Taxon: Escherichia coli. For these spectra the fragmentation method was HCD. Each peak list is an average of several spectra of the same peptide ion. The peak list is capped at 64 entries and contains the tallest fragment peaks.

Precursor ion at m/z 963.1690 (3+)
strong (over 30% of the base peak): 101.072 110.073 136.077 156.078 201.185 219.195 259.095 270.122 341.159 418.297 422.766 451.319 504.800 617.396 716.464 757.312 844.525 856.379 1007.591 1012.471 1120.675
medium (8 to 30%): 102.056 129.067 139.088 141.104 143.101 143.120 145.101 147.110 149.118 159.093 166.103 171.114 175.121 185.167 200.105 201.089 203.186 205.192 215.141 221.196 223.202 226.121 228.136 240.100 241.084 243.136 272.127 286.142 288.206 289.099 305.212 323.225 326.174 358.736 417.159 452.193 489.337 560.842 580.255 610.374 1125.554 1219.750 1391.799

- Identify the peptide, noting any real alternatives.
  (+304.21)-IAQVQYLVDGLEEIGVVC(+57.02)QQAGGH [high]

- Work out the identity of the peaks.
  101.072 imm(Q), 102.056 imm(E), 110.073 imm(H), 129.067 internal AG, 136.077 imm(Y), 143.120 internal GL-28, 156.078 y1, 171.114 internal GL, 200.105 internal AQ, 215.141 internal LE-28, 228.136 internal QV, 241.084 internal EE-18, 243.136 internal LE, 259.095 internal EE, 270.122 y3, 272.127 internal VDG, 286.142 internal DGL, 289.099 internal C(+57.02)Q, 305.212 cleaved tag, 341.159 y4, 417.159 internal C(+57.02)QQ, 418.297 b1, 452.193 y5-17, 489.337 b2, 580.255 y6-17, 617.396 b3, 716.464 b4, 757.312 y7, 844.525 b5, 856.379 y8, 1007.591 b6, 1012.471 y10, 1120.675 b7, 1125.554 y11, 1219.750 b8, 1391.799 b10